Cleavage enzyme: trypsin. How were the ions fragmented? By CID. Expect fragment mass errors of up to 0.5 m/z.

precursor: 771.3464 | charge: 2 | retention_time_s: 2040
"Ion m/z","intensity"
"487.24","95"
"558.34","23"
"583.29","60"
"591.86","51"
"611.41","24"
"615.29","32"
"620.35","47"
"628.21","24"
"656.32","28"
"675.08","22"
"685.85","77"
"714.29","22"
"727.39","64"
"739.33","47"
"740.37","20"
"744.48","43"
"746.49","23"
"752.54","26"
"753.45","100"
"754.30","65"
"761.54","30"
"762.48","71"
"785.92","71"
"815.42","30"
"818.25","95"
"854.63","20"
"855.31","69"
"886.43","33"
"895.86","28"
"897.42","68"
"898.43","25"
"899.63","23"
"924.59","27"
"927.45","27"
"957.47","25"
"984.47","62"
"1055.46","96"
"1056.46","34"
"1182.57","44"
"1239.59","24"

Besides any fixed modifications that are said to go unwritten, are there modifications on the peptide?
Yes, as follows: carbamidomethylation on C12.

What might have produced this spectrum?
GNMGPTSGTGVC[+57.0215]FTR, 99%

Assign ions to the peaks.
558.34 (b6+), 583.29 (y4+), 591.86 (y11++), 611.41 (y12-H2O++), 620.35 (y12++), 628.21 (b7-NH3+), 685.85 (y13++), 739.33 (y6+), 740.37 (y6+ isotope), 762.48 (precursor-H2O++), 897.42 (y8+), 898.43 (y8+ isotope), 984.47 (y9+), 1182.57 (y11+), 1239.59 (y12+)

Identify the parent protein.
pyruvate, phosphate dikinase (CHLRE_17g734548v5, A0A2K3CR97), residues 327 to 341.

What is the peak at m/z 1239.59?
m/z 1239.59, ion y12+, the last 12 residues (GPTSGTGVCFTR), charge 1+.

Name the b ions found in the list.
b6.